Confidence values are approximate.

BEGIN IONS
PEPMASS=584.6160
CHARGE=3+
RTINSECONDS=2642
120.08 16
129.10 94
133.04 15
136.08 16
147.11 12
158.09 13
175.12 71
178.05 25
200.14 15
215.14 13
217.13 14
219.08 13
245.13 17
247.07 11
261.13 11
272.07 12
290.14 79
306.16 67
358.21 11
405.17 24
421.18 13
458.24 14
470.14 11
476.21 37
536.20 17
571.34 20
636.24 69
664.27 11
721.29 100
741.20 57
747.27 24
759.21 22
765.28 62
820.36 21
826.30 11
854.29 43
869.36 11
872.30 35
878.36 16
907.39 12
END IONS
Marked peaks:
y(6): 721.29
y(1): 175.12
y(2): 306.16
y(7): 820.36
y(4): 536.20
imm(F): 120.08
b(2): 200.14
y(3): 421.18
y(1)-NH3: 158.09
y(8): 907.39
y(5): 664.27
internal-PFL: 358.21
Peptide call: AKPFLSNSSVGQDDMR
P(correct): 99%
Elemental formula: C73H118N22O26S; Calculated mass: 1750.8308 Da; Error: -2.7 ppm; Cleavages seen: 9 of 15; Precursor neutral mass: 1750.826 Da
Looks chimeric with: EC[+57.0215]C[+57.0215]HGDLLEC[+57.0215]ADDR (3+), giving y(2) 290.14, y(3) 405.17, y(4) 476.21, y(5) 636.24, b(6) 759.21, y(6) 765.28, b(7) 872.30, y(7) 878.36

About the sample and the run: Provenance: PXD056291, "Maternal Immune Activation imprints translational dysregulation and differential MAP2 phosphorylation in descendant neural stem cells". The analysed material came from Mus musculus. Recorded for this sample: material: neural stem cell line from fetal forebrain. Enzyme used for proteolysis: trypsin. Instrument: Q Exactive.